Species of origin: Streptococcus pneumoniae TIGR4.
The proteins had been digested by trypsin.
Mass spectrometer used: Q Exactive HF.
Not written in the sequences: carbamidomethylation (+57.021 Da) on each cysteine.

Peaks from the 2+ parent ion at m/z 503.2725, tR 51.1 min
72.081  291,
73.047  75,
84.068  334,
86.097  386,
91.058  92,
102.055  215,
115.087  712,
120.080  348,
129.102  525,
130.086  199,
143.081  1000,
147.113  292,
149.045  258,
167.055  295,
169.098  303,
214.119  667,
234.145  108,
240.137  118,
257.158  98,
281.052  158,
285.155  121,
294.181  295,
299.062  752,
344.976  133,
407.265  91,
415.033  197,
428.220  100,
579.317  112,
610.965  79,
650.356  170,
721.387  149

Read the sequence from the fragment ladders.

The precursor sits at m/z 503.2725 with charge 2+, so the neutral mass is 1004.530 Da.

y fragments, read from the C-terminus, starting with one water and one proton (19.018):
y1 147.113: +128.095 = K
y2 294.181: +147.068 = F
y3 407.265: +113.084 = L/I
y5 579.317: +172.052 = a gap that fits D + G (order open)
y6 650.356: +71.039 = A
y7 721.387: +71.031 = A
Delta (MH+ - last y): 284.15 = a gap that fits Q + R (order open)

b ions read from the N-terminal end; the starting point is a proton (1.007):
b2 143.081: +142.074 = tentatively A + A
b3 214.119: +71.038 = A
b4 285.155: +71.036 = A

These steps get as far as <142.074>AAAA<172.052>LFK, leaving the gaps open. Mass does not tell L from I, so L stands for either.

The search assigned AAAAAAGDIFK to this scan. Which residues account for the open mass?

142.074: AA, 142.074 by calculation
172.052: GD, 172.048 by calculation
Peptide mass: 1004.529 Da (calculated).

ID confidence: high, 99%
Peak assignments: b2 at 143.081, a2 at 115.087, b3 at 214.119, y1-18 at 129.102, L/I immonium at 86.097, F immonium at 120.080, y2 at 294.181, y1 at 147.113, y1-17 at 130.086, y6 at 650.356, y7 at 721.387, b4 at 285.155, y5 at 579.317, a4 at 257.158, y3 at 407.265